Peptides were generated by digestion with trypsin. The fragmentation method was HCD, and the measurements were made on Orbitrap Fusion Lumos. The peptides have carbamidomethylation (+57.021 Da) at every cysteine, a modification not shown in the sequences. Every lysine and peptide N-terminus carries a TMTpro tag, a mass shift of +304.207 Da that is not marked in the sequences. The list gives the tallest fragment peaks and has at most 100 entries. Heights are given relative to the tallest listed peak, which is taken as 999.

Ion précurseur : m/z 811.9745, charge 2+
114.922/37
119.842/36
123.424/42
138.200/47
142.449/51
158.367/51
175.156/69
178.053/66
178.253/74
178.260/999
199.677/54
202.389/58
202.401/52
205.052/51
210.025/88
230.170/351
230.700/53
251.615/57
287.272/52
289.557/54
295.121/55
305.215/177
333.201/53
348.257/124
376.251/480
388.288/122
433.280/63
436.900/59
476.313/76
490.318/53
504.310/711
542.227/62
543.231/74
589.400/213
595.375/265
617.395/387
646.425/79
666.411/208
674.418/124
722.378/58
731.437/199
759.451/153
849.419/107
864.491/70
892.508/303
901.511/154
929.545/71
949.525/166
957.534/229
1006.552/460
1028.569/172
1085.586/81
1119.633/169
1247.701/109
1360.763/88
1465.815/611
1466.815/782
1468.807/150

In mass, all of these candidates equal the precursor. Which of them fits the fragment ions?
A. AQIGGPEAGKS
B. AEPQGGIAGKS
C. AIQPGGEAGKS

A. Ion types: b and y; matched: 16 for A, 8 for B and 10 for C.

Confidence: very high
Assignments:
305.215: tag ion
348.257: a1+
376.251: b1+
476.313: a2+
504.310: b2+
589.400: a3+
595.375: y3+
617.395: b3+
646.425: a4+
666.411: y4+
674.418: b4+
731.437: b5+
759.451: b10++
892.508: y6+
949.525: y7+
957.534: b7+
1006.552: y8+
1028.569: b8+
1085.586: b9+
1119.633: y9+
1247.701: y10+